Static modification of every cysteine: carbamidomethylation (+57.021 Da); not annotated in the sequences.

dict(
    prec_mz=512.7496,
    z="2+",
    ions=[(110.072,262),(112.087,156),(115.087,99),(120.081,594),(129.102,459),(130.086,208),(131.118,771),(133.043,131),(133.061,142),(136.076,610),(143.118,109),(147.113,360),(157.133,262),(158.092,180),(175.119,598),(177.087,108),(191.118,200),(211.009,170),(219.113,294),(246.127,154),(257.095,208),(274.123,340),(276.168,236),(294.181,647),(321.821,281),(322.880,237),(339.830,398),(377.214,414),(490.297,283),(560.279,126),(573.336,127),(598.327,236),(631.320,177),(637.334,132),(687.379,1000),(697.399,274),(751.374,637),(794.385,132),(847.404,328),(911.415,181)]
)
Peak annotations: {"y1": 175.119, "y2": 276.168, "y3": 377.214, "y4": 490.297, "y5": 637.334, "y6": 751.374, "y7": 911.415, "b2": 274.123, "y1-NH3": 158.092, "y5-CH4SO": 573.336, "y6-CH4SO": 687.379, "y7-CH4SO": 847.404, "a2": 246.127, "Imm-R-NH3": 112.087, "Imm-C(cam)": 133.043}
Putative peptide: LCNM[Oxidation]ITTR
Posterior probability: 0.99
Modified residues: oxidation on M4
Calculated mass: 1023.4841 Da
Error: +0.5 ppm
Cleavages seen: 7 of 7
Stretches of unproven order: none

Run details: Organism of origin: Synechococcus elongatus PCC 7942 = FACHB-805. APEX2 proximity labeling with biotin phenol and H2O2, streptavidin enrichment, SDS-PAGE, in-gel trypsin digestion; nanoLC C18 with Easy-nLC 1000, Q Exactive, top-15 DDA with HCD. Recorded for this sample: strain: PCC 7942; material: cells; genotype: sucrose export strain (CscB-SPS); extract: streptavidin-enriched biotinylated proteins; comparison: ManS-APEX2 bait versus parent strain without fusion. Protein digestion was performed with trypsin. The measurements were made on Q Exactive. Multiply charged fragments may be listed at their singly charged m/z, since the data were charge-deconvoluted.